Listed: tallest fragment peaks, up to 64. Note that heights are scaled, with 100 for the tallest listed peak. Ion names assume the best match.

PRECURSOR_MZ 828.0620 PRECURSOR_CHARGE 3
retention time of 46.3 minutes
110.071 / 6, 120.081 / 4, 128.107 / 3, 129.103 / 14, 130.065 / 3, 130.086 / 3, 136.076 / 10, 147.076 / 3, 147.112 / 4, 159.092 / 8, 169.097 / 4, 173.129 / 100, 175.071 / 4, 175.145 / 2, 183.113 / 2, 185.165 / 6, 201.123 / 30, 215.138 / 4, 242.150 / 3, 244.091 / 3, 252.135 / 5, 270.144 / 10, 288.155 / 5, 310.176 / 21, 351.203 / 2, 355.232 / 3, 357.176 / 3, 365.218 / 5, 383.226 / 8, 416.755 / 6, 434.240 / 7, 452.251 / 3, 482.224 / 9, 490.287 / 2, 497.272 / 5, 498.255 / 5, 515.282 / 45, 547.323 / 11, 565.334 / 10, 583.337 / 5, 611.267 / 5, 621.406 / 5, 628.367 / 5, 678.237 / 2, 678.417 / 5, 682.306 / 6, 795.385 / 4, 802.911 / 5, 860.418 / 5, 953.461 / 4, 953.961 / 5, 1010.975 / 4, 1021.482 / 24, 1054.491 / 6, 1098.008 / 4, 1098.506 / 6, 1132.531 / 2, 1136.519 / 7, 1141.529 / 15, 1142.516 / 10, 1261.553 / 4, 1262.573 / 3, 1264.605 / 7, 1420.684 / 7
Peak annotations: 147.112 -> y1 +K; 310.176 -> y2 +Y; 482.224 -> y4 +GD; 611.267 -> y5 +E; 682.306 -> y6 +A; 795.385 -> y7 +L; 1021.482 -> y9 +PE; 1136.519 -> y10 +D; 1264.605 -> y11 +K; 1420.684 -> y13 +GV; 802.911 -> y15^2 +AL; 860.418 -> y16^2 +D; 953.461 -> y17^2 +W; 1010.975 -> y18^2 +D; 1054.491 -> y19^2 +S; 1098.008 -> y20^2 +S; 1141.529 -> y21^2 +S; 201.123 -> b2 +SL; 288.155 -> b3 +S; 129.103 -> y1-18; 130.086 -> y1-17; 147.076 -> y2-17^2; 1132.531 -> y21-18^2; 183.113 -> b2-18; 270.144 -> b3-18; 357.176 -> b4-18; 173.129 -> a2; 175.071 -> int(SS); 242.150 -> int(ALG); 136.076 -> imm Y; 159.092 -> imm W; 953.961 -> y17^2 13C; 1098.506 -> y20^2 13C
Likeliest peptide: SLSSSDWDALGVKDPELAEGDYK (firm)
Calculated mass: 2481.1547 Da
Intensity explained: 64%
Backbone bonds with an ion: 17 of 22

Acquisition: Protease used: trypsin. Measured on Q Exactive (HCD).